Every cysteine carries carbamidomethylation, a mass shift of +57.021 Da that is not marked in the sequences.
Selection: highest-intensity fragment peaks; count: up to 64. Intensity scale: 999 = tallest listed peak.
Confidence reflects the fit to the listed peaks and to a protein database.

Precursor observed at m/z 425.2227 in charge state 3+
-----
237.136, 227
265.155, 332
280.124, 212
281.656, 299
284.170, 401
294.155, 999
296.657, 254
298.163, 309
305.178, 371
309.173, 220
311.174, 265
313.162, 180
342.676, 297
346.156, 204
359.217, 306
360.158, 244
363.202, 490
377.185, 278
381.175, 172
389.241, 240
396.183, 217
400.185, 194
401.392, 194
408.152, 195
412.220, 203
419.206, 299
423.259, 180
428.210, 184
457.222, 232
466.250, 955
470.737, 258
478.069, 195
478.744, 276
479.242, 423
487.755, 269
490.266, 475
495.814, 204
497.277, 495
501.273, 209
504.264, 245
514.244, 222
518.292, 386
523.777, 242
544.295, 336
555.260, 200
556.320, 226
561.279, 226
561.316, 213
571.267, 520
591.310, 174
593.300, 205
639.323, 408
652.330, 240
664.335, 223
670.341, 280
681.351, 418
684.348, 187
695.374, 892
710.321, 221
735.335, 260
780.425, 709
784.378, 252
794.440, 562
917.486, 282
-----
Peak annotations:
mz,ion
305.178,y3+ +GTK
518.292,y5+ +NV
681.351,y6+ +Y
780.425,y7+ +V
917.486,y8+ +H
487.755,y9++ +G
544.295,y10++ +I
363.202,y10+++
593.300,b6+
501.273,y5-NH3+
664.335,y6-NH3+
478.744,y9-H2O++
479.242,y9-NH3++
294.155,internal GHV
Ranked matches:
#1 GEIGHVYNVGTK (0.99)
Elemental formula: C56H88N16O18
Precursor error: +0.0 ppm
Intensity explained: 28%

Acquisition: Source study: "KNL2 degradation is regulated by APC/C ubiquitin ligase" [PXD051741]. The sample was prepared from Arabidopsis thaliana. Experimental condition: extract: IgG bead affinity purification, in-gel tryptic digest. Digested with trypsin. Data were collected on maXis.